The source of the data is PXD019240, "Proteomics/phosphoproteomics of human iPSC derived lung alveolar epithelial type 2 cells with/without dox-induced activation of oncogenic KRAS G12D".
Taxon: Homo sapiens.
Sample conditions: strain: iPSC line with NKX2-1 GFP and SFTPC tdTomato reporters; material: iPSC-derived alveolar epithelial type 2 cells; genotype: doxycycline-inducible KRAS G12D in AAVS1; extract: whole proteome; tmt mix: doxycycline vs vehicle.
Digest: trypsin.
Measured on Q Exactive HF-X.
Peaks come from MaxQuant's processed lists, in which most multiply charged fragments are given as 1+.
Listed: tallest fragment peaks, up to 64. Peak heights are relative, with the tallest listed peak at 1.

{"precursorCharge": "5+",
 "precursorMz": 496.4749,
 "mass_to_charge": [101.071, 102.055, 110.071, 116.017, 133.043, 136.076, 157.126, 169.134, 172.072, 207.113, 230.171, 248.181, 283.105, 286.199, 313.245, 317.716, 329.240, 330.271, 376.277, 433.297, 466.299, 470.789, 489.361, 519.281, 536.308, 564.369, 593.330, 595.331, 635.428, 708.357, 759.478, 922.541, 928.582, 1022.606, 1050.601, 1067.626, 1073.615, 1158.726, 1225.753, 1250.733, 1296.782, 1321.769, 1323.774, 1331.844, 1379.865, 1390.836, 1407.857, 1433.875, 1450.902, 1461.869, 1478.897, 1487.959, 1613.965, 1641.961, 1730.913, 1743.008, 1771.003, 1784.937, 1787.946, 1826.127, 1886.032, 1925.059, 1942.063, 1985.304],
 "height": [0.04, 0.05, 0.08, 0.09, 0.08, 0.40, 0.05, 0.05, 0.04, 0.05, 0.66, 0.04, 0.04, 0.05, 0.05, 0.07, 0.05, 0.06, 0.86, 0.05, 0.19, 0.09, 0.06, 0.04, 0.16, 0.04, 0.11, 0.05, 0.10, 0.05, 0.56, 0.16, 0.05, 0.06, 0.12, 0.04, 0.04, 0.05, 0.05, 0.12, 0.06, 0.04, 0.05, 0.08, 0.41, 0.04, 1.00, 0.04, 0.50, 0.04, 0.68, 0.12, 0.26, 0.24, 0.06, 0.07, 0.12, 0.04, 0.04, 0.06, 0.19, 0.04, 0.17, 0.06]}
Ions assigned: 101.071 [immonium Q], 102.055 [immonium E], 133.043 [immonium C(cam)], 136.076 [immonium Y], 230.171 [whole tag], 376.277 [y1], 519.281 [y2-NH3], 536.308 [y2], 593.330 [y3], 708.357 [y4], 759.478 [b3], 922.541 [b4], 1022.606 [a5], 1050.601 [b5], 1379.865 [a6], 1390.836 [b6-NH3], 1407.857 [b6], 1450.902 [a7], 1461.869 [b7-NH3], 1478.897 [b7], 1613.965 [a8], 1641.961 [b8], 1743.008 [a9], 1771.003 [b9], 1886.032 [b10]
Sequence: [TMT6plex]-K[TMT6plex]GDYQK[TMT6plex]AYEDGC[Carbamidomethyl]K[TMT6plex]
Posterior probability: 99%
Calculated mass: 2477.3396 Da
Precursor error: -0.6 ppm
Cleavages seen: 10 of 12
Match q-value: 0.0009
From protein: Stress-induced-phosphoprotein 1 (STIP1, P31948)
Position in protein: 51-63
Taxon: Homo sapiens
Order not fixed by the main ion series: K1-D3